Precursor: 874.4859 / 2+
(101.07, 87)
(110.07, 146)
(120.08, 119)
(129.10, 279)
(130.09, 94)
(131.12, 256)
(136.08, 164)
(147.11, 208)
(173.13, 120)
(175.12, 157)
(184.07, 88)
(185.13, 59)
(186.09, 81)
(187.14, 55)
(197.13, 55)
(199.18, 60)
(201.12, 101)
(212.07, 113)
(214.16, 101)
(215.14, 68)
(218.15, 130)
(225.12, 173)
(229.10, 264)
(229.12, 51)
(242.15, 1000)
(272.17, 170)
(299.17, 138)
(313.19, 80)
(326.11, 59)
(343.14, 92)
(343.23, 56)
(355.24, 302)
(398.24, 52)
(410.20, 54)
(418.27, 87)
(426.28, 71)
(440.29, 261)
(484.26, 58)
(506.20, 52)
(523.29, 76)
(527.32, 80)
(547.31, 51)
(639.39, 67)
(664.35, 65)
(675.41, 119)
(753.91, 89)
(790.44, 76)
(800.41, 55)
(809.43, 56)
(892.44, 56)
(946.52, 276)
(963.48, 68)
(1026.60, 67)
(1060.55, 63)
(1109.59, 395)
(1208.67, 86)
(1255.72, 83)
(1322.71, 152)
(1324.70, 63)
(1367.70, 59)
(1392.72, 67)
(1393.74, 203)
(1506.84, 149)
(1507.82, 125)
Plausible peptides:
1. IQLANVYGVDKESLAK | almost certain, 99%
PTMs: none
Calculated mass: 1746.9516 Da
Precursor mass error: +3.2 ppm
Explained intensity: 61%
Cleavages seen: 12 of 15
Protein match: DNA-directed RNA polymerase (RPO41, A0A1D8PCA4)
Protein's organism: Candida albicans
Measured neutral mass: 1746.957 Da
Stretches of unproven order: I1-Q2, G8-V9, S13-L14
Peak identities: y1 (147.11); y2 (218.15); y4 (418.27); y5 (547.31); y6 (675.41); y7 (790.44); y9 (946.52); y10 (1109.59); y11 (1208.67); y12 (1322.71); y13 (1393.74); y14 (1506.84); y14^2 (753.91); b2 (242.15); b3 (355.24); b4 (426.28); b6 (639.39); y1-H2O (129.10); y1-NH3 (130.09); y2-NH3 (201.12); y15-NH3^2 (809.43); b2-NH3 (225.12); b5-NH3 (523.29); a2 (214.16); LA internal (185.13); AN internal (186.09); LAN internal (299.17); QLA internal (313.19); LANV internal (398.24); immonium Q (101.07); immonium Y (136.08)

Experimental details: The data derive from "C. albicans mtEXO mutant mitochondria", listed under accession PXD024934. organism=Candida albicans. Conditions of this sample: material: isolated mitochondria; extract: FASP trypsin digest. enzyme=trypsin. Fragmentation was carried out by HCD, with LTQ Orbitrap Elite as the instrument.